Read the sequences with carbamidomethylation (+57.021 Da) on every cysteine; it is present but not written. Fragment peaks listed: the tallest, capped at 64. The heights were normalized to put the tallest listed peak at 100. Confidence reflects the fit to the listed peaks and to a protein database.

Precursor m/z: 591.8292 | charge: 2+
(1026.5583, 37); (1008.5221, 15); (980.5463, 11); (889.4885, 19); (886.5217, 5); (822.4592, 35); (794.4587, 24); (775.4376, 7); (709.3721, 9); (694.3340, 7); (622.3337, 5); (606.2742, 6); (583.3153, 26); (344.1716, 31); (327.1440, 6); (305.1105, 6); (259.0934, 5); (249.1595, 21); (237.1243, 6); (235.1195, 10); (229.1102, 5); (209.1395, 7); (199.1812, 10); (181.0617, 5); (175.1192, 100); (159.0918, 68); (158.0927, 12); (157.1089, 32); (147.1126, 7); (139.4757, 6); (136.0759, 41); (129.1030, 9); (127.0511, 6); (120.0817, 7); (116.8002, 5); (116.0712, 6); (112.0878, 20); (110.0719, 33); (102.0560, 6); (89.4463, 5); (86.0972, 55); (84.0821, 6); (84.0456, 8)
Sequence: RHNTLSLWR
Probability: 99%
Modified residues: none | Theoretical neutral mass: 1181.6418 Da | Mass error: +1.8 ppm | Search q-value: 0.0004 | Observed mass: 1181.644 Da | Order not shown by the fragments: T4-L5
Ions assigned:
(1026.5583, 37) <y8>; (1008.5221, 15) <b8>; (980.5463, 11) <a8>; (889.4885, 19) <y7>; (886.5217, 5) <unknown>; (822.4592, 35) <b7>; (794.4587, 24) <a7>; (775.4376, 7) <y6>; (709.3721, 9) <b6>; (694.3340, 7) <unknown>; (622.3337, 5) <b5>; (606.2742, 6) <unknown>; (583.3153, 26) <prec-NH3++>; (344.1716, 31) <y2-NH3>; (327.1440, 6) <unknown>; (305.1105, 6) <unknown>; (259.0934, 5) <unknown>; (249.1595, 21) <unknown>; (237.1243, 6) <unknown>; (235.1195, 10) <unknown>; (229.1102, 5) <unknown>; (209.1395, 7) <unknown>; (199.1812, 10) <unknown>; (181.0617, 5) <unknown>; (175.1192, 100) <y1>; (159.0918, 68) <immonium W>; (158.0927, 12) <y1-NH3>; (157.1089, 32) <y1-H2O>; (147.1126, 7) <unknown>; (139.4757, 6) <unknown>; (136.0759, 41) <unknown>; (129.1030, 9) <unknown>; (127.0511, 6) <unknown>; (120.0817, 7) <unknown>; (116.8002, 5) <unknown>; (116.0712, 6) <unknown>; (112.0878, 20) <immonium R-NH3>; (110.0719, 33) <immonium H>; (102.0560, 6) <unknown>; (89.4463, 5) <unknown>; (86.0972, 55) <immonium L/I>; (84.0821, 6) <unknown>; (84.0456, 8) <unknown>

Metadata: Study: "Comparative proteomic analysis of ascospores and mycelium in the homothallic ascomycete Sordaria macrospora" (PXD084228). Source species: Sordaria macrospora. The sample: genotype: wild type; medium: SWG medium. The enzyme used for digestion was trypsin. Instrument used: Q Exactive HF. Fragmentation used: HCD.